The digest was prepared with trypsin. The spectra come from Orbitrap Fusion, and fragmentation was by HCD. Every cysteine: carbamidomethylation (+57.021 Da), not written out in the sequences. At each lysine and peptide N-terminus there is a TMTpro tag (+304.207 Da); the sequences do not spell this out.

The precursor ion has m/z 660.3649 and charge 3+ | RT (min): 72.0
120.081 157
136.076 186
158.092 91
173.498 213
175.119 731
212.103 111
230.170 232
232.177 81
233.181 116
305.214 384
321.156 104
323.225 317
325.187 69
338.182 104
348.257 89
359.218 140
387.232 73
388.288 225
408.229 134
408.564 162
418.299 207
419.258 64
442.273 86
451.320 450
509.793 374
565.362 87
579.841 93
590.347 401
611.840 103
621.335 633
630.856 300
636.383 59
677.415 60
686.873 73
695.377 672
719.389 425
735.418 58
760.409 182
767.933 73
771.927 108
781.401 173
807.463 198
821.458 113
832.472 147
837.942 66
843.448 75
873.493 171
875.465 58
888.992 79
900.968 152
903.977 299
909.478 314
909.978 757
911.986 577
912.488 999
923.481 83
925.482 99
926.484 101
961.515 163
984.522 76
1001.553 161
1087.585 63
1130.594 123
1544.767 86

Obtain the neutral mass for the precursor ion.
The neutral mass is 1978.073 Da, from (m/z − 1.00728) × 3.

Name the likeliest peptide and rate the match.
LGDELEQIRPSVYR
Estimated probability: 0.99

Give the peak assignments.
175.119  y1
695.377  y11²⁺
621.335  y5
719.389  b4
590.347  b3
305.214  cleaved tag
509.793  y8²⁺
630.856  y10²⁺
418.299  b1
136.076  Y immonium
760.409  y6-NH3
781.401  y13²⁺
873.493  y7-NH3
961.515  b6
1001.553  y8-NH3
832.472  b5
1130.594  y9-NH3
821.458  b12²⁺
771.927  b11²⁺
321.156  y2-NH3
338.182  y2
158.092  y1-NH3
1544.767  y13-NH3

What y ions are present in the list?
y1, y2, y5, y8, y10, y11 and y13.